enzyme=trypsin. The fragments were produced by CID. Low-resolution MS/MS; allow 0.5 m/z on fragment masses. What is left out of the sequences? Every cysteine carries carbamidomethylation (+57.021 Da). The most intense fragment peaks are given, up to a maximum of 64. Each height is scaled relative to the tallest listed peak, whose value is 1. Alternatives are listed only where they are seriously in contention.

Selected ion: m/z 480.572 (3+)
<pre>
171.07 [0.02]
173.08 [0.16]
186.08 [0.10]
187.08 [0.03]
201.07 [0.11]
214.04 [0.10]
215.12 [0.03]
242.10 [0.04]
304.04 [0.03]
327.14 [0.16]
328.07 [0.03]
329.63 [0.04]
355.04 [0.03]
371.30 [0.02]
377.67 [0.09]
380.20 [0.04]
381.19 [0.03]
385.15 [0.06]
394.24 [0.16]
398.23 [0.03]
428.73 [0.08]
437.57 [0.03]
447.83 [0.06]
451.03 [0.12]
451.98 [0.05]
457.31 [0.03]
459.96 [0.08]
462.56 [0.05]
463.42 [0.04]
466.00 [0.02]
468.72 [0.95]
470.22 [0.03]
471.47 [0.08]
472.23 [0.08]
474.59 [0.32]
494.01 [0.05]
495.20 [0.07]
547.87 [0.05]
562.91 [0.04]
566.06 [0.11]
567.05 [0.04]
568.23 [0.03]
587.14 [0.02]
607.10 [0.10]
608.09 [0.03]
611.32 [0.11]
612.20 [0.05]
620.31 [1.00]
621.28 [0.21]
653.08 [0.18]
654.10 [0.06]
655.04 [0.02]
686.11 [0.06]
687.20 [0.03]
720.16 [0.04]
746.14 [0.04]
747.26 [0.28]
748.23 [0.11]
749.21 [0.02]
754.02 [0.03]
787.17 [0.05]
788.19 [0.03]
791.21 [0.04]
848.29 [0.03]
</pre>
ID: SLDKELTSDFER
Reliability: very high, 99%
Molecular formula: C61H98N16O24
Monoisotopic mass: 1438.6940 Da
Matched intensity: 46%
Cleavages seen: 6 of 11
Observed mass: 1438.694 Da
Peak annotations:
201.07  b2
304.04  y2
327.14  y5 2+
377.67  y6 2+
394.24  b7 2+
428.73  b8-H2O 2+
437.57  b8 2+
451.03  y3
451.98  y3 isotope
474.59  precursor-H2O 3+
495.20  b9 2+
566.06  y4
567.05  y4 isotope
611.32  y10-H2O 2+
620.31  y10 2+
653.08  y5
654.10  y5 isotope
686.11  b6
687.20  b6 isotope
787.17  b7
788.19  b7 isotope